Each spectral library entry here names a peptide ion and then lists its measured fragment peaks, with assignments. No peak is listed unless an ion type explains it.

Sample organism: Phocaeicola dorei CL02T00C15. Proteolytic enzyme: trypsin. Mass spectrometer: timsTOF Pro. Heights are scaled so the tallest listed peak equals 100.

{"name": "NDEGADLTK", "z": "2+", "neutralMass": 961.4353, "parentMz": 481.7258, "Mz": [230.078, 248.162, 361.245, 476.269, 547.307, 604.328, 715.359, 733.371, 848.398], "i": [8, 10, 12, 27, 12, 100, 30, 59, 16], "ann": ["b2", "y2", "y3", "y4", "y5", "y6", "y7-H2O", "y7", "y8"]}
Confidence: 0.99

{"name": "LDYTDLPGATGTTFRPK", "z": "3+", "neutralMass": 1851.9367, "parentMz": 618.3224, "Mz": [493.233, 557.804, 566.809, 623.351, 731.387, 749.433, 806.459, 812.915, 870.425, 1132.608, 1133.609], "i": [25, 16, 100, 18, 19, 21, 23, 23, 22, 17, 23], "ann": ["b4", "y11-H2O 2+", "y11 2+", "y12 2+", "y14 2+", "y6", "y7", "y15 2+", "y16 2+", "y11", "y11 isotope"]}
Confidence: 0.99

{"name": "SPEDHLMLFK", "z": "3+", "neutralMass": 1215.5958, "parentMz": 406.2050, "Mz": [294.183, 296.128, 479.189, 507.754, 516.761, 538.307, 565.286, 566.225, 592.275, 651.389, 679.304, 723.310], "i": [64, 34, 100, 92, 88, 73, 80, 40, 77, 54, 34, 68], "ann": ["y2", "b3-H2O", "int(PEDH)", "y8-H2O 2+", "y8 2+", "y4", "y9 2+", "b5", "int(PEDHL)", "y5", "b6", "int(PEDHLM)"]}
Confidence: 0.99